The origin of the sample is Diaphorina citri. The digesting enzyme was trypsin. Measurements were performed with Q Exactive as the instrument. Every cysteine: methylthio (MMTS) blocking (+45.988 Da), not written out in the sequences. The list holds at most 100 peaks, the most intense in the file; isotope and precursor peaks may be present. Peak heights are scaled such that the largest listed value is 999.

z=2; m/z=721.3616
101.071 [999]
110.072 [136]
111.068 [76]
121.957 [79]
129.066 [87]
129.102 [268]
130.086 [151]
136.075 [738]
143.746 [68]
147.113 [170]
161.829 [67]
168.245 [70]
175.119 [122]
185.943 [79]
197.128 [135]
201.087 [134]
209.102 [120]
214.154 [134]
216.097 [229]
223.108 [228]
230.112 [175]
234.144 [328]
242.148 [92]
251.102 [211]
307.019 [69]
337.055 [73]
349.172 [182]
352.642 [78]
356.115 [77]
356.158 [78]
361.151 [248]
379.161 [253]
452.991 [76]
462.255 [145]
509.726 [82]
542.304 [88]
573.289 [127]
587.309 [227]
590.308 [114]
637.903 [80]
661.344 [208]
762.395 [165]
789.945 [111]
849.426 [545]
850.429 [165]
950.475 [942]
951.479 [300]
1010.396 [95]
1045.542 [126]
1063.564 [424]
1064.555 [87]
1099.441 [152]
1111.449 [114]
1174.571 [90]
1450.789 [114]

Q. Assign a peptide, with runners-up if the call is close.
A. YSQLTSTAQLDSK
Confidence in the match: 99%

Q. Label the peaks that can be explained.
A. [(101.071, "Imm-Q"), (950.475, "y9"), (136.075, "Imm-Y"), (849.426, "y8"), (1063.564, "y10"), (234.144, "y2"), (951.479, "y9 iso1"), (129.102, "y1-H2O"), (379.161, "b3"), (361.151, "b3-H2O"), (216.097, "SQ internal"), (223.108, "a2"), (587.309, "y11-H2O²⁺"), (251.102, "b2"), (661.344, "y6"), (349.172, "y3"), (147.113, "y1"), (762.395, "y7"), (850.429, "y8 iso1"), (130.086, "y1-NH3"), (462.255, "y4"), (214.154, "QL-CO internal"), (573.289, "y5-NH3"), (1045.542, "y10-H2O"), (590.308, "y5"), (242.148, "QL internal"), (1174.571, "y11-NH3")]

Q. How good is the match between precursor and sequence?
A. The m/z calculates to 721.3621, so the error is -0.7 ppm.